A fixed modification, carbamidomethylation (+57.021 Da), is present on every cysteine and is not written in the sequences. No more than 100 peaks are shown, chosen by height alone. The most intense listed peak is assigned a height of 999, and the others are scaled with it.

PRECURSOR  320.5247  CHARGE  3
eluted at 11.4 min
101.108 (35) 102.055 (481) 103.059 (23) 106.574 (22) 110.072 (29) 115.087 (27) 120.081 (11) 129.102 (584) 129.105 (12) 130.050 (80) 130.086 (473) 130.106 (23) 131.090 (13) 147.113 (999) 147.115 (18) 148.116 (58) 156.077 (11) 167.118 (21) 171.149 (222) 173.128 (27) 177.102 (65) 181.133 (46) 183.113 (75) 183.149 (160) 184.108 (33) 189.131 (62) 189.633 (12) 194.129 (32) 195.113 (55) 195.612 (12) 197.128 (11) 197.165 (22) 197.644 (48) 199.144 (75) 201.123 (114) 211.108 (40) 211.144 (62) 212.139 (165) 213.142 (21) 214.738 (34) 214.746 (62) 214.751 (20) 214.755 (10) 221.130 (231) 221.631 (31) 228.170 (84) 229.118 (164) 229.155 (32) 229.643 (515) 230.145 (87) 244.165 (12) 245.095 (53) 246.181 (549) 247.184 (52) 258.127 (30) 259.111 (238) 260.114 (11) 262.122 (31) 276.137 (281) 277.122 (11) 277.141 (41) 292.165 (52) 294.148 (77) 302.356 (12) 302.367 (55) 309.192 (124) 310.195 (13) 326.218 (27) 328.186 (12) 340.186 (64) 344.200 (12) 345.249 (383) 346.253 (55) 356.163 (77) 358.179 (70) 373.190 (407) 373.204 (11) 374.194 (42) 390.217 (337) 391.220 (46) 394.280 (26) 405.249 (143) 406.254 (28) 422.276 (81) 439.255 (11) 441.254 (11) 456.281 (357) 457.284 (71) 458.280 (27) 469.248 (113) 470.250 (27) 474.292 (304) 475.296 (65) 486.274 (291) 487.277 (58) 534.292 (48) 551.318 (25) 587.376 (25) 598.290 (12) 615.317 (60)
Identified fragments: 147.113 y1 +K, 246.181 y2 +V, 345.249 y3 +V, 173.128 y3++, 474.292 y4 +E, 587.376 y5 +I, 276.137 b2 +KM[Oxidation], 373.190 b3 +P, 486.274 b4 +I, 615.317 b5 +E, 129.102 y1-H2O, 130.086 y1-NH3, 228.170 y2-H2O, 229.155 y2-NH3, 456.281 y4-H2O, 212.139 b2-CH4SO, 258.127 b2-H2O, 259.111 b2-NH3, 309.192 b3-CH4SO, 356.163 b3-NH3, 422.276 b4-CH4SO, 469.248 b4-NH3, 551.318 b5-CH4SO, 598.290 b5-NH3, 101.108 a1, 458.280 a4, 171.149 int. VV-CO, 183.149 int. PI-CO, 199.144 int. VV, 201.123 int. EV-CO, 211.108 int. EV-H2O, 211.144 int. PI, 229.118 int. EV, 245.095 int. M[Oxidation]P, 328.186 int. EVV, 340.186 int. PIE, 358.179 int. M[Oxidation]PI, 439.255 int. PIEV, 102.055 E immonium, 103.059 E immonium isotope, 131.090 y1-NH3 isotope, 148.116 y1 isotope, 213.142 b2-CH4SO isotope, 247.184 y2 isotope, 260.114 b2-NH3 isotope, 277.141 b2 isotope, 310.195 b3-CH4SO isotope, 346.253 y3 isotope, 374.194 b3 isotope, 457.284 y4-H2O isotope, 470.250 b4-NH3 isotope, 475.296 y4 isotope, 487.277 b4 isotope
Putative peptide: KM[Oxidation]PIEVVK
Confidence: near certain, 99%
PTMs: oxidation on M2
Formula: C43H78N10O12S
Calculated monoisotopic mass: 958.5521 Da
Error: +0.1 ppm
Measured neutral mass: 958.552 Da
Order taken from the database: K1-M2

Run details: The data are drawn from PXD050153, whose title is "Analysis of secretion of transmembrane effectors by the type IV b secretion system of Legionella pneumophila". The sample was obtained from Legionella pneumophila. Protease for the digest: trypsin. The fragmentation method was HCD, and the measurements were made on Q Exactive.